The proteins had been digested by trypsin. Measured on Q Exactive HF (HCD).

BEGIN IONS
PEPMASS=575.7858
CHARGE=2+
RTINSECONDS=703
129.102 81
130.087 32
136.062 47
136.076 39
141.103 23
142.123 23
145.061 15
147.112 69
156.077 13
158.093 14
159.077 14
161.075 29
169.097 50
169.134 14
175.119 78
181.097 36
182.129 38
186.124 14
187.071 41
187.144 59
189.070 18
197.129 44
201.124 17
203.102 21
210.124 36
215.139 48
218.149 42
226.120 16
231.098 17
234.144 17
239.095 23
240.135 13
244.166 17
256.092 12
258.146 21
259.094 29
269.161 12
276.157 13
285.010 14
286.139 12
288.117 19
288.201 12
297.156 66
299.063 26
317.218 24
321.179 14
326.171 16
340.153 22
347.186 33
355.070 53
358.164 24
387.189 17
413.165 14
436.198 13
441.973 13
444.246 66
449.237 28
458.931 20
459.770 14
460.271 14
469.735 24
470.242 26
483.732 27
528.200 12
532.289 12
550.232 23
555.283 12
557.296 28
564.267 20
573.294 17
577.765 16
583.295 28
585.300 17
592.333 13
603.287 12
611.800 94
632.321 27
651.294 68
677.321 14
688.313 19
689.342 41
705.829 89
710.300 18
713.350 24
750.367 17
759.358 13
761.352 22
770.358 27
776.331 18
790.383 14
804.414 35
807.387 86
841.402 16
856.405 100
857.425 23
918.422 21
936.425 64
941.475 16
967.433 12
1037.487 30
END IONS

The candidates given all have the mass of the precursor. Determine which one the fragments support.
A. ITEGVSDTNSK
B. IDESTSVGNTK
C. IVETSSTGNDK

Which one? A, ITEGVSDTNSK.

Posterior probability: 0.99
Assigned peaks:
- 129.102: y1-H2O+
- 130.087: y1-NH3+
- 147.112: y1+
- 187.144: a2+
- 197.129: b2-H2O+
- 215.139: b2+
- 234.144: y2+
- 286.139: internal EGV
- 326.171: b3-H2O+
- 387.189: internal TEGV
- 449.237: y4+
- 564.267: y5+
- 651.294: y6+
- 750.367: y7+
- 807.387: y8+
- 918.422: y9-H2O+
- 936.425: y9+
- 1037.487: y10+